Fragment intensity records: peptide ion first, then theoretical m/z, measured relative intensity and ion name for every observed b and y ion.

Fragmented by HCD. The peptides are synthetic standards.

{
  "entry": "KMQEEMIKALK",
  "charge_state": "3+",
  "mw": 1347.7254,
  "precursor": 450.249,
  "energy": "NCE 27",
  "masses": [610.823, 459.329, 572.413, 147.113, 646.286, 331.234, 777.327, 961.539, 352.230, 890.411, 517.244, 601.817, 703.453, 260.197, 832.496, 286.710, 260.143, 230.168, 388.201, 416.752, 1089.543],
  "heights": [1000, 639, 477, 442, 430, 337, 337, 314, 256, 244, 221, 209, 209, 174, 140, 105, 70, 58, 58, 58, 35],
  "assignment": ["y10²⁺", "y4", "y5", "y1", "b5", "y3", "b6", "y8", "y6²⁺", "b7", "b4", "b10²⁺", "y6", "y2", "y7", "y5²⁺", "b2", "y4²⁺", "b3", "y7²⁺", "b9"]
}

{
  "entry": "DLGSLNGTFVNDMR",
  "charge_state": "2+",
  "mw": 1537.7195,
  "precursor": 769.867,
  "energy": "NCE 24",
  "masses": [1053.478, 939.435, 781.366, 535.229, 373.172, 634.298, 306.159, 1166.562, 229.118, 882.414, 286.140, 655.812, 486.256, 1310.616, 600.299, 421.186, 175.119, 583.785, 1253.594, 627.301, 657.320, 758.368, 1004.505, 527.243, 712.354, 905.436, 1233.575],
  "heights": [1000, 750, 530, 430, 400, 320, 300, 270, 260, 250, 210, 210, 170, 150, 120, 100, 70, 70, 70, 60, 60, 60, 50, 40, 40, 30, 20],
  "assignment": ["y9", "y8", "y6", "y4", "b4", "y5", "y2", "y10", "b2", "y7", "b3", "y12²⁺", "b5", "y12", "b6", "y3", "y1", "y10²⁺", "y11", "y11²⁺", "b7", "b8", "b10", "y9²⁺", "y13²⁺", "b9", "b12"]
}

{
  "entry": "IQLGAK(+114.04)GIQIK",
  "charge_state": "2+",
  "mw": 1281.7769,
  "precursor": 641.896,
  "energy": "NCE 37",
  "masses": [242.150, 928.557, 1041.641, 558.361, 800.499, 782.452, 147.113, 388.255, 871.536, 260.197, 895.536, 501.340, 521.324, 355.234, 436.272, 725.430, 400.753, 412.255, 464.782, 1023.595],
  "heights": [1000, 670, 660, 480, 230, 220, 180, 170, 170, 160, 100, 80, 70, 60, 50, 50, 40, 40, 40, 30],
  "assignment": ["b2", "y8", "y9", "y5", "y6", "b7", "y1", "y3", "y7", "y2", "b8", "y4", "y9²⁺", "b3", "y7²⁺", "b6", "y6²⁺", "b4", "y8²⁺", "b9"]
}

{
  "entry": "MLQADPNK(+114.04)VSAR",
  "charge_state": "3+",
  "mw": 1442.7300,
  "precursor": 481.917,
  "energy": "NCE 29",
  "masses": [443.249, 432.257, 333.188, 885.490, 674.394, 175.119, 1000.517, 559.254, 788.437, 245.132, 600.310, 373.190, 1071.554, 500.762, 246.156, 337.701, 656.852, 394.722],
  "heights": [1000, 490, 410, 240, 150, 140, 100, 90, 90, 80, 80, 70, 70, 60, 40, 40, 40, 30],
  "assignment": ["y7²⁺", "y4", "y3", "y7", "y5", "y1", "y8", "b5", "y6", "b2", "y10²⁺", "b3", "y9", "y8²⁺", "y2", "y5²⁺", "y11²⁺", "y6²⁺"]
}

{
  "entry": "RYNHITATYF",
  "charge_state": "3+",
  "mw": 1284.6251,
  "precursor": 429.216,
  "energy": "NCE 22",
  "masses": [166.086, 479.249, 428.725, 393.206, 560.780, 571.274, 684.358, 957.490, 329.150, 342.682, 286.140, 856.442, 785.405],
  "heights": [1000, 729, 491, 169, 119, 102, 102, 102, 85, 85, 34, 34, 17],
  "assignment": ["y1", "b8²⁺", "b7²⁺", "b6²⁺", "b9²⁺", "b4", "b5", "b8", "y2", "b5²⁺", "b4²⁺", "b7", "b6"]
}

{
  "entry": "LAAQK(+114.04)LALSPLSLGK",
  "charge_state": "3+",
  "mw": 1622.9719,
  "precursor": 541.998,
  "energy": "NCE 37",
  "masses": [614.387, 404.250, 185.128, 701.419, 204.134, 307.697, 317.218, 517.334, 626.362, 814.503, 885.540, 810.483, 384.224, 256.166, 739.446, 998.624, 147.113, 351.213, 159.113, 313.685, 1240.762, 370.227, 405.745, 620.885],
  "heights": [1000, 650, 600, 580, 350, 330, 270, 240, 230, 230, 230, 120, 110, 100, 100, 100, 90, 50, 20, 20, 20, 10, 10, 10],
  "assignment": ["y6", "y4", "b2", "y7", "y2", "y6²⁺", "y3", "y5", "b5", "y8", "y9", "b7", "b4", "b3", "b6", "y10", "y1", "y7²⁺", "y3²⁺", "b5²⁺", "y11", "b6²⁺", "b7²⁺", "y11²⁺"]
}